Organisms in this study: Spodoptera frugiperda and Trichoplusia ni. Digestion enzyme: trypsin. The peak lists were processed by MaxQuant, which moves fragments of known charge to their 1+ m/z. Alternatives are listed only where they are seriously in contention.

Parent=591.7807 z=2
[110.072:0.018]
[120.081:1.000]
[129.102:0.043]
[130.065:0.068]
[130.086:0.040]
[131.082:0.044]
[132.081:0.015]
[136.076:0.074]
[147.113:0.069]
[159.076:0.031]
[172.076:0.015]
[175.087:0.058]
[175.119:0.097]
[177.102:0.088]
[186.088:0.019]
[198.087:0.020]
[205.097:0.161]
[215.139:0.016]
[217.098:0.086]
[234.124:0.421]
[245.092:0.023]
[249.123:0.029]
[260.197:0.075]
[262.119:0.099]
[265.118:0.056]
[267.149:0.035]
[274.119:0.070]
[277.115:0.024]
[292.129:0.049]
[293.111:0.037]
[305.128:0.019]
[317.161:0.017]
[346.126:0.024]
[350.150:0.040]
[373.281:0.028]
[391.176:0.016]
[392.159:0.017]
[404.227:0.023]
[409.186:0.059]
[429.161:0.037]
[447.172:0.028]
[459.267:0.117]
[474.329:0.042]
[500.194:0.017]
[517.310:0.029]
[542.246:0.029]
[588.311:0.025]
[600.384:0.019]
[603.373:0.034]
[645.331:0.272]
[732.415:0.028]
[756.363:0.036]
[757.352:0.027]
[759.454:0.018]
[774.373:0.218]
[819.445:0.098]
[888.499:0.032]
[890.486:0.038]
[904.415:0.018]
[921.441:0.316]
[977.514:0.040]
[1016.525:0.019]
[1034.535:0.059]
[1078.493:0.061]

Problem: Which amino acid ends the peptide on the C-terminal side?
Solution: R = arginine.

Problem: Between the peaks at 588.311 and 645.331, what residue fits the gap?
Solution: The spacing comes out at 57.020. That corresponds to glycine (G), residue mass 57.021.

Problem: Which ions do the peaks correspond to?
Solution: [(175.119, "y_1"), (459.267, "y_4"), (588.311, "y_5"), (645.331, "y_6"), (774.373, "y_7"), (921.441, "y_8"), (262.119, "b_2"), (409.186, "b_3"), (756.363, "y_7-H2O"), (757.352, "y_7-NH3"), (904.415, "y_8-NH3"), (245.092, "b_2-NH3"), (391.176, "b_3-H2O"), (392.159, "b_3-NH3"), (234.124, "a_2"), (186.088, "int(GQ)"), (120.081, "Imm-F")]

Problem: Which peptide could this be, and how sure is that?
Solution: NFFEGEGQVR - firm

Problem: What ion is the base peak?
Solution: mz=120.081; ion=Imm-F; description=the immonium ion of phenylalanine